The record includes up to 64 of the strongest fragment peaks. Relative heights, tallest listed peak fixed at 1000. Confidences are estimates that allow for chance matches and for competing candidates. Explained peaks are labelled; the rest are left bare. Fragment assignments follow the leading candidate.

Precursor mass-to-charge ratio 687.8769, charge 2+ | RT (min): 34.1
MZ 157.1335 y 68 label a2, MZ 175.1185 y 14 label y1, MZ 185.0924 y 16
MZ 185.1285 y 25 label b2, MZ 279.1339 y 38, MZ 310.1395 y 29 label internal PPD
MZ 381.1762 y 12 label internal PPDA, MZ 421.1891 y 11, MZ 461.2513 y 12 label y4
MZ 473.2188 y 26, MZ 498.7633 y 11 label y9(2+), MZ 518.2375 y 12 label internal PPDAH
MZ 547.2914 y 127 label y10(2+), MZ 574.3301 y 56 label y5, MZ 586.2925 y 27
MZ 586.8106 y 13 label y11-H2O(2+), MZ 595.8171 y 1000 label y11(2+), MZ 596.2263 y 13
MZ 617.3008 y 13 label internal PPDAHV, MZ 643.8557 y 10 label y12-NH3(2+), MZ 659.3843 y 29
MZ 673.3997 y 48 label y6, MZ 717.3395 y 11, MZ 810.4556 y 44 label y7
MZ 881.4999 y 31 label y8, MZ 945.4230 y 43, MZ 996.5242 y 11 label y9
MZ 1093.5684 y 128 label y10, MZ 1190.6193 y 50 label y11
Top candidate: ALPPDAHVLASQR
Reliability: 99%
Mods: none | Intensity explained: 89% | Protein's organism: Homo sapiens | Neutral mass: 1373.739 Da | Order taken from the database: A1-L2, A10-Q12

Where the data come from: This one is from Homo sapiens. Ions fragmented via HCD.